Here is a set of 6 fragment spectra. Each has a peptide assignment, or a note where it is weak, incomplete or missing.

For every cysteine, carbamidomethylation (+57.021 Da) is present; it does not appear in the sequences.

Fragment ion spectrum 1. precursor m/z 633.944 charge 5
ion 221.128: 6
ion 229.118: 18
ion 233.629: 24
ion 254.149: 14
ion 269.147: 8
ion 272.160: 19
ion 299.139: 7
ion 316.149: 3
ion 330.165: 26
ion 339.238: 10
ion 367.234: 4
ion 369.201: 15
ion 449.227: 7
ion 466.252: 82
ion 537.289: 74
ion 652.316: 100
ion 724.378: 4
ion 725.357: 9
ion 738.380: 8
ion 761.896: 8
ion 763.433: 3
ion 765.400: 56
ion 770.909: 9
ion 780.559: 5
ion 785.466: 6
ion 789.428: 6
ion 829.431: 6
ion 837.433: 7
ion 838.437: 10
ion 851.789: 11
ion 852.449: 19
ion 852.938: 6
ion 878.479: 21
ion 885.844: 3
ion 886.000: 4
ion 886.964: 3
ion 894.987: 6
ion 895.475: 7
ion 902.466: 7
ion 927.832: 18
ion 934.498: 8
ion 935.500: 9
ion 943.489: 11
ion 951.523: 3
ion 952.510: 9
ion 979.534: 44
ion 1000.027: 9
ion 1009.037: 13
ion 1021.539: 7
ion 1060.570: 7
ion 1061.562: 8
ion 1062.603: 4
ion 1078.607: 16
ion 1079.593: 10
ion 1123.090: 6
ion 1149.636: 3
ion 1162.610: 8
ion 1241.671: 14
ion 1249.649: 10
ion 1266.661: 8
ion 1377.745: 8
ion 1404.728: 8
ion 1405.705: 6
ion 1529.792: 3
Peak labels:
652.32: y6
466.25: y4
537.29: y5
765.40: y7
979.53: y9
330.17: internal TID
233.63: y4 2+
878.48: y8
272.16: b3
229.12: internal ID
1078.61: y10
369.20: y3
254.15: b3-H2O
1241.67: y11
851.79: y21 3+
1061.56: y10-NH3
269.15: y5 2+
1404.73: y12
449.23: y4-NH3
367.23: b4-H2O
316.15: internal DIS
Candidate: GITIDISLWKFETSK[+42.0106]YYVTIIDAPGHR
How sure: 0.35
Also possible: [+42.0106]-GITIDISLWKFETSKYYVTIIDAPGHR (prob. 0.30); GITIDISLWK[+42.0106]FETSKYYVTIIDAPGHR (prob. 0.25)

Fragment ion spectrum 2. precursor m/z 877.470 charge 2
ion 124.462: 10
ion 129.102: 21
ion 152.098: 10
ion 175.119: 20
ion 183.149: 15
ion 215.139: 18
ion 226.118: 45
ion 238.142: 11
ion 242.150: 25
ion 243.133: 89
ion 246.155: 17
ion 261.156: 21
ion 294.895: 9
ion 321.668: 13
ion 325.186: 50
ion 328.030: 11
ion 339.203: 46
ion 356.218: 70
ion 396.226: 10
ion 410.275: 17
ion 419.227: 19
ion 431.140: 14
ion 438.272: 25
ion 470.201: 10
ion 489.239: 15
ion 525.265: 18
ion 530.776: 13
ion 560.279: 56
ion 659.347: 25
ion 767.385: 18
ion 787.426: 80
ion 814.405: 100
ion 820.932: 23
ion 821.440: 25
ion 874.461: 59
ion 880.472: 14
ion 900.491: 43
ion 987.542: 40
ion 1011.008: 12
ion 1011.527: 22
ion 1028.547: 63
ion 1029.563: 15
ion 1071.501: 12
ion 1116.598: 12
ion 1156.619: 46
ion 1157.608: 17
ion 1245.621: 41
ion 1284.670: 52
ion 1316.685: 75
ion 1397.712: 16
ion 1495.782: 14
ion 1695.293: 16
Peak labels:
243.13: b2
356.22: b3
1028.55: y9
560.28: y5
1284.67: y11
1156.62: y10
900.49: y8
659.35: y6
1011.53: y9-NH3
175.12: y1
215.14: a2
246.16: y2
489.24: y4
Candidate: LEILQQQLQVANEAR selected as M+1
How sure: 0.80
Also possible: LEILQ[+0.9840]QQLQVANEAR (prob. 0.05)
Further peaks fit a co-eluting peptide: LPQVAEEISGPLTSANK/2 at m/z 877.47, with y2 261.16, b3 339.20, y4 419.23, b4 438.27, y8 787.43, y9 874.46, b8 880.47, y10 987.54

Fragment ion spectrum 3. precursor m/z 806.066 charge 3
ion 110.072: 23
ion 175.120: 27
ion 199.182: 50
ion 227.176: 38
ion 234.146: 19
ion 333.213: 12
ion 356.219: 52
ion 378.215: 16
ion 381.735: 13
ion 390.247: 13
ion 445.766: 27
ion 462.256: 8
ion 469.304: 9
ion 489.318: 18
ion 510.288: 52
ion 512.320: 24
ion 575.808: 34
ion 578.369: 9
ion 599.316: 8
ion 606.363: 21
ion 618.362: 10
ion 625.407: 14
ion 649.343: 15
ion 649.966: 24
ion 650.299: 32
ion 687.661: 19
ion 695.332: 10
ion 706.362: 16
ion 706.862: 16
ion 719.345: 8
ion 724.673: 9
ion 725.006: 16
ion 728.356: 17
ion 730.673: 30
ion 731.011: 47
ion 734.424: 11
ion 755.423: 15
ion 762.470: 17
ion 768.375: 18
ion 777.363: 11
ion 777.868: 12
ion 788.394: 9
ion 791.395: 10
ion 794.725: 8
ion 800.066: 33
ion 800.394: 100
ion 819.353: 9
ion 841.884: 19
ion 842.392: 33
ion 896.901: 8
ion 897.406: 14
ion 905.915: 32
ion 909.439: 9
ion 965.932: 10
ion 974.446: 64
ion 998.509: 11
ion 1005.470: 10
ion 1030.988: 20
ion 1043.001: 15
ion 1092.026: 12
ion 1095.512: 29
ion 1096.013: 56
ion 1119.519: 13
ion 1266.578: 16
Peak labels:
800.39: precursor-NH3 3+
974.45: y15 2+
1096.01: y17 2+ M+1
356.22: b3
199.18: a2
731.01: y17 3+ M+1
227.18: b2
800.07: precursor-H2O 3+
842.39: y13 2+ M+1
905.92: y14 2+
730.67: y17 3+
1095.51: y17 2+
175.12: y1
110.07: H immonium
606.36: b5
1030.99: y16 2+
687.66: y16 3+
841.88: y13 2+
768.38: y18 3+
489.32: y4
378.22: y6 2+
755.42: y6
897.41: y14-NH3 2+
390.25: y3
777.87: y12 2+ M+1
734.42: b6
777.36: y12 2+
998.51: y8
618.36: y5
965.93: y15-NH3 2+
1005.47: b16-NH3 2+
469.30: b4
578.37: a5
896.90: y14-H2O 2+
Candidate: IIEIHQEMFNYNEHEVSKR
How sure: 0.99
Chemical formula: C106H162N30O33S
Intensity explained: 64%

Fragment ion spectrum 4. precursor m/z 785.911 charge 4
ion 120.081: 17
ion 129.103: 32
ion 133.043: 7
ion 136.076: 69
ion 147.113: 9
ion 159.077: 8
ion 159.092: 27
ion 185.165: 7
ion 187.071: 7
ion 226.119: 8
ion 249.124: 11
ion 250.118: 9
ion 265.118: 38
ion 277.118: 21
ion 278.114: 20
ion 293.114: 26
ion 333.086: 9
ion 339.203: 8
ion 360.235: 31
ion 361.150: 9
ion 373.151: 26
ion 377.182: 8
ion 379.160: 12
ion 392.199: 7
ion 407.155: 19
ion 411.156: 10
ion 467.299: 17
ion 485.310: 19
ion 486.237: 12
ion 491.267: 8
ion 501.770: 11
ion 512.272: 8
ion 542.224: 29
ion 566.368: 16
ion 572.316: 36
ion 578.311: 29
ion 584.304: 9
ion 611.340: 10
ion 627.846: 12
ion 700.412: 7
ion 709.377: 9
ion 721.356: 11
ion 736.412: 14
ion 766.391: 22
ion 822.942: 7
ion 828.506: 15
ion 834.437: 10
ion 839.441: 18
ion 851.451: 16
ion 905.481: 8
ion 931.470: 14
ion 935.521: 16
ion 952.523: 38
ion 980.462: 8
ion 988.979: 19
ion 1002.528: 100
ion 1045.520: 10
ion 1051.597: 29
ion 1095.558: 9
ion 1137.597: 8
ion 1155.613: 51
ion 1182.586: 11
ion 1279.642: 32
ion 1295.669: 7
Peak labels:
136.08: Y immonium
1155.61: y10
952.52: b9
572.32: y5
129.10: y1-H2O
360.24: y3
1051.60: b10
578.31: y10 2+
159.09: y4 3+
373.15: b3
766.39: y13 2+
278.11: internal NY
988.98: y17 2+
839.44: b8
851.45: y15 2+
828.51: y7
931.47: y16 2+
486.24: b4
627.85: y11 2+
1045.52: y18 2+
584.30: internal PDDKK
250.12: internal NY-CO
333.09: internal DCG
709.38: y12 2+
147.11: y1
339.20: internal PGAI
980.46: y17-NH3 2+
377.18: internal NYV
226.12: internal PGA
1137.60: y10-H2O
159.08: a2
133.04: C(cam) immonium
700.41: y6
822.94: y14 2+
187.07: b2
Candidate: GEWIKPGAIVIDCGINYVPDDKKPN[+0.9840]GRK
How sure: 0.99
Chemical formula: C140H222N38O42S
Intensity explained: 56%

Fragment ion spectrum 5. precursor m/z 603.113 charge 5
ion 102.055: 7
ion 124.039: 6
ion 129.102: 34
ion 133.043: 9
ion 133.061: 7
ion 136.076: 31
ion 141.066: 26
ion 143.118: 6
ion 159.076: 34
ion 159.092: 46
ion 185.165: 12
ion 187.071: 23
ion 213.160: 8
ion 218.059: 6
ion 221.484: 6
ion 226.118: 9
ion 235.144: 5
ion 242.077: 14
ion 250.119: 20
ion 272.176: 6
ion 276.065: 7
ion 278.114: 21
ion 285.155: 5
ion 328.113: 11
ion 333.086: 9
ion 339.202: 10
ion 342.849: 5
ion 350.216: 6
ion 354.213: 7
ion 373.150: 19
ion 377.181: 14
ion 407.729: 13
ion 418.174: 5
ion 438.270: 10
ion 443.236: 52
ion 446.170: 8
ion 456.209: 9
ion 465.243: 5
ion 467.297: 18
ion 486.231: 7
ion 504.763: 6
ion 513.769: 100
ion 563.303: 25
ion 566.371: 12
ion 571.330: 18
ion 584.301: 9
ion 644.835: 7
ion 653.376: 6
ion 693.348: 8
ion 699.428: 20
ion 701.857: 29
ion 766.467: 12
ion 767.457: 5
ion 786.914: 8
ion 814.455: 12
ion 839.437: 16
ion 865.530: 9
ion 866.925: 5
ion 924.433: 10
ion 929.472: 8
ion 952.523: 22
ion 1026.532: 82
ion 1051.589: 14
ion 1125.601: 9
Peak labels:
513.77: y9 2+
1026.53: y9
443.24: y4
159.09: W immonium
159.08: a2
136.08: Y immonium
701.86: y12 2+
563.30: y10 2+
187.07: b2
952.52: b9
278.11: internal NY
699.43: y6
250.12: internal NY-CO
373.15: b3
571.33: y5
839.44: b8
1051.59: b10
377.18: internal NYV
407.73: y7 2+
814.46: y7
185.17: internal IV-CO
328.11: internal PDD
924.43: y16 2+
339.20: internal PGAI
438.27: internal PGAIV
333.09: internal DCG
133.04: C(cam) immonium
456.21: internal PDDK
226.12: internal PGA
584.30: internal PDDKK
1125.60: y10
786.91: y14 2+
213.16: internal IV
446.17: internal IDCG
929.47: y8
693.35: y12-NH3 2+
486.23: b4
102.06: E immonium
644.84: y11 2+
354.21: internal KPGA
276.07: internal DC
504.76: y9-H2O 2+
350.22: y6 2+
218.06: internal CG
866.93: y15 2+
342.85: y9 3+
465.24: y8 2+
285.16: internal GIN
Candidate: GEWIKPGAIVIDCGINYVPDDKKPNGR
How sure: 0.99
Chemical formula: C134H211N37O40S
Intensity explained: 82%

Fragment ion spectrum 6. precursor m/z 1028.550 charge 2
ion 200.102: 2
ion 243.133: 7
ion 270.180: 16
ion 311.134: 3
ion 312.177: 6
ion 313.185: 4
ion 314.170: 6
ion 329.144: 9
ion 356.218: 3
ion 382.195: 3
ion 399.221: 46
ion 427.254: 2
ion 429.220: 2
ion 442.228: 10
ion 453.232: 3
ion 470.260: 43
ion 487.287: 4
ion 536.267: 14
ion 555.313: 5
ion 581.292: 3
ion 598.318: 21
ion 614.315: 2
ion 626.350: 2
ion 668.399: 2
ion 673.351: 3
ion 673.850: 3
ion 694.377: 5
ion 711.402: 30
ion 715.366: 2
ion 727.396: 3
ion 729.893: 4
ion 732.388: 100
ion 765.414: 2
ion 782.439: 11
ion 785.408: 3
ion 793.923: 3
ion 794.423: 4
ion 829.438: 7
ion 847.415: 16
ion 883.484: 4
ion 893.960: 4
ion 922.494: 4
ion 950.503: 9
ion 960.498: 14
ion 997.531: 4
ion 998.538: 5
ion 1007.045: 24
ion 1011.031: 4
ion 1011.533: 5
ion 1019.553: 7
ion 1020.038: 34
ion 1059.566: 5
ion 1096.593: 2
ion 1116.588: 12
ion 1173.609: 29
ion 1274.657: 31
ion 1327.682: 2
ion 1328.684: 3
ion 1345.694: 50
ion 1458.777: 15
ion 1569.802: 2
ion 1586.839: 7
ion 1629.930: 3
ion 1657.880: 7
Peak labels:
732.39: y6
1345.69: y13
399.22: b3
470.26: b4
1020.04: precursor-NH3 2+
1274.66: y12
711.40: b6
1173.61: y11
598.32: b5
270.18: b2
847.42: y7
1458.78: y14
960.50: y8
536.27: y4
1116.59: y10
782.44: b7
442.23: internal LEAQ
329.14: internal EAQ
950.50: y18 2+
1657.88: b16
243.13: internal LE
1586.84: y15
312.18: y2
314.17: internal LEA
1059.57: y9
694.38: b6-NH3
893.96: y17 2+
883.48: b8
313.19: internal AQI
729.89: y14 2+
997.53: b10
922.49: b9-H2O
794.42: y15 2+ M+1
793.92: y15 2+
311.13: internal EAQ-H2O
581.29: b5-NH3
673.85: y13 2+ M+1
673.35: y13 2+
785.41: y15-NH3 2+
1328.68: y13-H2O M+1
1327.68: y13-H2O
200.10: internal AQ
1569.80: y15-NH3
765.41: b7-NH3
1096.59: b11
715.37: y6-NH3
Candidate: [+43.0058]-LLEAQIATGGVIDPVHSHR
How sure: 0.99
Chemical formula: C89H146N28O28
Intensity explained: 87%

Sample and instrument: Species sampled: Homo sapiens. Proteins were proteolysed with trypsin. How were the ions fragmented? By HCD.